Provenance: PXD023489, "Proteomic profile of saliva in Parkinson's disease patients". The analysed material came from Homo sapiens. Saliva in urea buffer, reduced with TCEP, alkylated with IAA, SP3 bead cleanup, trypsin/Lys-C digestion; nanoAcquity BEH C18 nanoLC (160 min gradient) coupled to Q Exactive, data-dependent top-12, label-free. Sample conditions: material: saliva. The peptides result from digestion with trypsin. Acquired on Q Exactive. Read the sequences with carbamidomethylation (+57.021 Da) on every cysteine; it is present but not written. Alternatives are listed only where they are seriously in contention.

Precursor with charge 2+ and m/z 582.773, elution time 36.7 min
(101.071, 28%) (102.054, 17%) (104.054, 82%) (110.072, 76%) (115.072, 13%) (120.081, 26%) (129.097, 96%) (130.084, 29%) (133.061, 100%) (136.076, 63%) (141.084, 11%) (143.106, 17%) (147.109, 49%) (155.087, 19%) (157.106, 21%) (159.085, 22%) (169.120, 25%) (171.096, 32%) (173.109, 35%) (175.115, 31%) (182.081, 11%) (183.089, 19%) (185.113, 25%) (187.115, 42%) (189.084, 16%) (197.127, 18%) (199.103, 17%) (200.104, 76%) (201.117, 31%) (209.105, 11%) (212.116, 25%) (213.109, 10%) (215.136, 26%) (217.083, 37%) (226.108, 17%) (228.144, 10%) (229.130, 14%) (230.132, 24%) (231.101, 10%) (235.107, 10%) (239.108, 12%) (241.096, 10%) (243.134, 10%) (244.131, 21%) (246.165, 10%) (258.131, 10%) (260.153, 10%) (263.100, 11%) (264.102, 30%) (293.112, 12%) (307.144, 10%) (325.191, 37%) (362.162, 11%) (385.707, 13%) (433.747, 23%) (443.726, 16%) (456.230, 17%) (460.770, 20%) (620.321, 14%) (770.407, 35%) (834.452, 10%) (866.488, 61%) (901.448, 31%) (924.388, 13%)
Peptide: TDTKPVQMMN - 50%
Marked peaks:
mz,ion
133.061,y1
264.102,y2
217.083,b2
770.407,b7
385.707,b7++
901.448,b8
456.230,int(PVQM)
101.071,Q immonium
104.054,M immonium